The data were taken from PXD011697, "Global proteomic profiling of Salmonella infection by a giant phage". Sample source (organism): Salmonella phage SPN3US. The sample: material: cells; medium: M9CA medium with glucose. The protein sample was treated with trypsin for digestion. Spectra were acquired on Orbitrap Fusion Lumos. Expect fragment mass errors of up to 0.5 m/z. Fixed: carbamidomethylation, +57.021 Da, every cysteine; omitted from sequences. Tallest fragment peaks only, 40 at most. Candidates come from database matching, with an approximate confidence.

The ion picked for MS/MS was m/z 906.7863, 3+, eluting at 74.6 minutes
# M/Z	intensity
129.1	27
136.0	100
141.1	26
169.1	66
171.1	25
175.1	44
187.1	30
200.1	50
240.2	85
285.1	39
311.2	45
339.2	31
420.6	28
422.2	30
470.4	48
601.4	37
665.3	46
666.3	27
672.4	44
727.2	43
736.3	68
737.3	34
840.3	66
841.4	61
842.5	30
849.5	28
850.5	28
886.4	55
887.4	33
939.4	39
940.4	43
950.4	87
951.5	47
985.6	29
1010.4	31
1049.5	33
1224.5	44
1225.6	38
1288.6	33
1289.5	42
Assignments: 136.0 (Imm-Y), 175.1 (y1), 285.1 (b2), 420.6 (b8^2+), 470.4 (b9^2+), 665.3 (y6), 727.2 (b7), 736.3 (y7), 737.3 (y7 M+1), 840.3 (b8), 849.5 (y8), 939.4 (b9 or y19^2+), 950.4 (y9), 951.5 (y9 M+1), 1010.4 (b10), 1049.5 (y10), 1288.6 (y13)
Match: FHANEAGIVAQAGYPAAVTIATNM[Oxidation]AGR as its M+1 isotope
Assignment confidence: 0.70
Competing matches: FHANEAGIVAQ[Deamidated]AGYPAAVTIATNM[Oxidation]AGR [0.15]
Neutral mass: 2717.337 Da (M+1 peak)